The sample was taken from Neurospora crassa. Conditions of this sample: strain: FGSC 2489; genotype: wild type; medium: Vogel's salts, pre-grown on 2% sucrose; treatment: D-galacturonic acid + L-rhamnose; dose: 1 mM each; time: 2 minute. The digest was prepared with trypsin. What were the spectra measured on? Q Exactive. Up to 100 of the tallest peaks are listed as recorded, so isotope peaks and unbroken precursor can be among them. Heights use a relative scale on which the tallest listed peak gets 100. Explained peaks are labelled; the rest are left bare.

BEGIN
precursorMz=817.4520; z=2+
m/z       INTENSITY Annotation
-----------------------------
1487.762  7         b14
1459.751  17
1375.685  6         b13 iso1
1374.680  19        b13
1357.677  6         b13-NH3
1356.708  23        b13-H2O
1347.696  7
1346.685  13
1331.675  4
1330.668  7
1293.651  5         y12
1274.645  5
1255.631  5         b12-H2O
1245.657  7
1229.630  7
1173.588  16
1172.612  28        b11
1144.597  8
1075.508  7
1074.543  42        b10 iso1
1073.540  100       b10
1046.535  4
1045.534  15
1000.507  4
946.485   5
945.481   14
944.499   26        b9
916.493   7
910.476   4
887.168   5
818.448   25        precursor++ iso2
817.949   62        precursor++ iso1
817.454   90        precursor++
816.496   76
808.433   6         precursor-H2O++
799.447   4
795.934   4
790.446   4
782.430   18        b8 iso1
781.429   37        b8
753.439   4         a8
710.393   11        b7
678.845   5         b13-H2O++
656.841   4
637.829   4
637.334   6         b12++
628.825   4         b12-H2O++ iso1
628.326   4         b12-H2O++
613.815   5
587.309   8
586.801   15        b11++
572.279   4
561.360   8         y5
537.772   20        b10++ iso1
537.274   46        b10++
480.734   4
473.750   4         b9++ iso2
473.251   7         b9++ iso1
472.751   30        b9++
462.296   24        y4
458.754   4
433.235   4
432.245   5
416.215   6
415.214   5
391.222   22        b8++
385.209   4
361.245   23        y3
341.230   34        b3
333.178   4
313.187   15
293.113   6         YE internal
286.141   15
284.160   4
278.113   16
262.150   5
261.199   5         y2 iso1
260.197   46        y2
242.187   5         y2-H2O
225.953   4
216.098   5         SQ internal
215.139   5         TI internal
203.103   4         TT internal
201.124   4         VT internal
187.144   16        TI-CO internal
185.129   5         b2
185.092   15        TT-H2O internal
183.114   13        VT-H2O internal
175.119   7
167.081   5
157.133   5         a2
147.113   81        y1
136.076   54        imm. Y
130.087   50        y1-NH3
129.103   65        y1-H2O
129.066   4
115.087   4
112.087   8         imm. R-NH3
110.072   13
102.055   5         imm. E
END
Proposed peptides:
* IARPGSQAYEVTTIK: 0.99
Mods: none | Precursor error: +3.6 ppm | Intensity explained: 75% | Backbone bonds with an ion: 10 of 14 | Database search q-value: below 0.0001 | Source protein: Dipeptidyl-peptidase V (NCU03290, V5IQR9) | Taxon: Neurospora crassa | Residues whose order the peaks leave open: I1-A2, P4-Q7